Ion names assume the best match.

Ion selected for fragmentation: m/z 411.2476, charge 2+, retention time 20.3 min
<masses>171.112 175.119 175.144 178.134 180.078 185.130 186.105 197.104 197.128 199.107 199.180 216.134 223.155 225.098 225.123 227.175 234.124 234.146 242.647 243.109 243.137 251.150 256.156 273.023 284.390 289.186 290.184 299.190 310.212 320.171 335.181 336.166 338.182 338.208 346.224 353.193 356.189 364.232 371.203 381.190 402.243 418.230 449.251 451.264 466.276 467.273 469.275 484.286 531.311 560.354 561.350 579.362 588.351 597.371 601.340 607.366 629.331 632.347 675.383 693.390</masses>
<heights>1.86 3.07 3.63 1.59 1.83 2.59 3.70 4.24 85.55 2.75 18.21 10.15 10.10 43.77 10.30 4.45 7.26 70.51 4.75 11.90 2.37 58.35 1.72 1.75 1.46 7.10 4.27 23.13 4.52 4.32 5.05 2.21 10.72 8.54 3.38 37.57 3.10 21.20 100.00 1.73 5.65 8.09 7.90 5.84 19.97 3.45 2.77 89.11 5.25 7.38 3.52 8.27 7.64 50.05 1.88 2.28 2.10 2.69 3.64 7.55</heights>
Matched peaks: HS-CO internal = 197.104 | a2 = 197.128 | LL-CO internal = 199.180 | y2-H2O = 216.134 | LH-CO internal = 223.155 | HS internal = 225.098 | b2 = 225.123 | LL internal = 227.175 | y2 = 234.146 | y4^2 = 242.647 | LH internal = 251.150 | y5-H2O^2 = 290.184 | y5^2 = 299.190 | a3 = 310.212 | LHS-H2O internal = 320.171 | LHS internal = 338.182 | b3 = 338.208 | y3-H2O = 353.193 | LLH internal = 364.232 | y3 = 371.203 | prec-H2O^2 = 402.243 | LLHS internal = 451.264 | y4-H2O = 466.276 | y4 = 484.286 | a5 = 560.354 | y5-H2O = 579.362 | b5 = 588.351 | y5 = 597.371 | b6 = 675.383
Possible peptides:
* [Gln->pyro-Glu]-QLLLHSK [secure, 99%]
Share of listed intensity explained: 86%
Bonds covered: 5 of 6
Order taken from the database: Q1-L2

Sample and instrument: Origin (species): Mustela nigripes. Sample conditions: material: semen (pooled by diet group); method: C18 nanoLC 60 min, Orbitrap Exploris 480, data-dependent acquisition. Peptides were produced with trypsin as the protease.